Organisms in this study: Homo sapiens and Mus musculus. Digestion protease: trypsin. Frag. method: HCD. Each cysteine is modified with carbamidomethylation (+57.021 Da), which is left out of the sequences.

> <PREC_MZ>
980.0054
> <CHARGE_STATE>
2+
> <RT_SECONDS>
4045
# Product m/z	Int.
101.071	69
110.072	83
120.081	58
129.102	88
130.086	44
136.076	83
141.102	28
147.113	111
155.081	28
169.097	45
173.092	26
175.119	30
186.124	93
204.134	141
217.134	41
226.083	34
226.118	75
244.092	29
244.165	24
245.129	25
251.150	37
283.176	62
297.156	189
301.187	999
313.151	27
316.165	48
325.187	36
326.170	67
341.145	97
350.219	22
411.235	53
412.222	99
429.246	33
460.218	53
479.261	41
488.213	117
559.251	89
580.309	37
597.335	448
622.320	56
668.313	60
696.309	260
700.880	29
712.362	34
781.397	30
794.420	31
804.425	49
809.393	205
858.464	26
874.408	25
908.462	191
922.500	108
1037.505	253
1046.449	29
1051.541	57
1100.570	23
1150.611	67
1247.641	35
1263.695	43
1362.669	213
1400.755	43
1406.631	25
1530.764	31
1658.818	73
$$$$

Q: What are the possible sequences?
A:
1) [Acetyl]-SNPFAHLAEPLDPVQPGK [confident]

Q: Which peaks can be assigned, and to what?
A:
101.071	imm. Q
110.072	imm. H
120.081	imm. F
129.102	y1-H2O
130.086	y1-NH3
147.113	y1
155.081	PG internal
186.124	y2-H2O
204.134	y2
217.134	PF-CO internal
226.083	b2-H2O
226.118	QP internal
244.092	b2
245.129	PF internal
251.150	HL internal
283.176	y3-H2O
301.187	y3
313.151	a3
316.165	PFA internal
325.187	PVQ internal
326.170	PLD internal
341.145	b3
411.235	y4-H2O
412.222	y4-NH3
429.246	y4
460.218	a4
479.261	PVQPG internal
488.213	b4
559.251	b5
668.313	a6
696.309	b6
700.880	y13^2
781.397	a7
809.393	b7
858.464	y16^2
1150.611	y11
1263.695	y12
1400.755	y13
1530.764	b14
1658.818	b15

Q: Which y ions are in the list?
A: y1, y2, y3, y4, y11, y12, y13 and y16.

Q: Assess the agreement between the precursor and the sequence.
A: Calculation gives m/z 980.0022, hence an error of +3.3 ppm.